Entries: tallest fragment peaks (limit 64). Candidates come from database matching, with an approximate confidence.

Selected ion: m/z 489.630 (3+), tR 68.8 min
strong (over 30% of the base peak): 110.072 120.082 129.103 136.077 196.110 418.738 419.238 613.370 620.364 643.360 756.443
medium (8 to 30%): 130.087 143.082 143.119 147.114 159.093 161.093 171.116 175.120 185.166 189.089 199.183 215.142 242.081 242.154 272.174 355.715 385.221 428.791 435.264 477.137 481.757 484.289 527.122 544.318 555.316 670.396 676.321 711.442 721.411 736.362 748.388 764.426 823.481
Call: KVLQEILEKNPR (0.99)
Chemical formula: C65H115N19O19 | Monoisotopic mass: 1465.8617 Da | Explained intensity: 20% | Bond coverage: 6 of 11 | From protein: YEATS domain-containing protein 2 (YEATS2, Q9ULM3) | Species: Homo sapiens | Observed mass: 1465.868 Da | Stretches of unproven order: K1-V2, L3-E5, E8-N10
Fragment ions: y1 175.120; y2 272.174; y5 643.360; y6 756.443; y7^2 435.264; y10^2 620.364; b6 711.442; y9-NH3^2 555.316

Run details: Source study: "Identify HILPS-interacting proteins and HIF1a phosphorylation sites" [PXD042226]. In terms of species, the sample is from Homo sapiens. Conditions of this sample: material: RNA pull-down eluate; treatment: bait: biotinylated sense HILPS RNA. The protease here was trypsin. For these measurements the instrument was Q Exactive and fragmentation was done by HCD.